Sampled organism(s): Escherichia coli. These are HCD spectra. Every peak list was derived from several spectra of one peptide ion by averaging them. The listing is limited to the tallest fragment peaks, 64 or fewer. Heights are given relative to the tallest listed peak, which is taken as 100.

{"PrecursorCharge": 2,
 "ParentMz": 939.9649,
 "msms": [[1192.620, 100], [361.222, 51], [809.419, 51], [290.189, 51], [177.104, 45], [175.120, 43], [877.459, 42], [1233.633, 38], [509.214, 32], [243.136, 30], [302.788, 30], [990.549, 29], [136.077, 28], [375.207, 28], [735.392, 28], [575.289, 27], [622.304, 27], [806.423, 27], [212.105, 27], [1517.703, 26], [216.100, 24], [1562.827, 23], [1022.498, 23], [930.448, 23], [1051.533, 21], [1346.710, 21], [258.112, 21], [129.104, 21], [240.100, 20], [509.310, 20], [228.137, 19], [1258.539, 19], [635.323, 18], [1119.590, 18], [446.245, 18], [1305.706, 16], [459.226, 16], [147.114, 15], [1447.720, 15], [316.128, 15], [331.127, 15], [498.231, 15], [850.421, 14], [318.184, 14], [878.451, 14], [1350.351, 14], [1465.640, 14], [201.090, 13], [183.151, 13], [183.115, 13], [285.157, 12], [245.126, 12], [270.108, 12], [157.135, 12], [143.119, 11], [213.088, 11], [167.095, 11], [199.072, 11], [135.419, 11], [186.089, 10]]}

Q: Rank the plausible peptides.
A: SQDTTLNELAALLSC(cam)SR [firm, 99%]

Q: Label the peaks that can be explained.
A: 175.120 (y1), 509.214 (y4), 622.304 (y5), 735.392 (y6), 806.423 (y7), 877.459 (y8), 990.549 (y9), 1119.590 (y10), 1233.633 (y11), 1346.710 (y12), 216.100 (b2), 331.127 (b3), 245.126 (y2-NH3), 199.072 (b2-NH3), 878.451 (y8 M+1)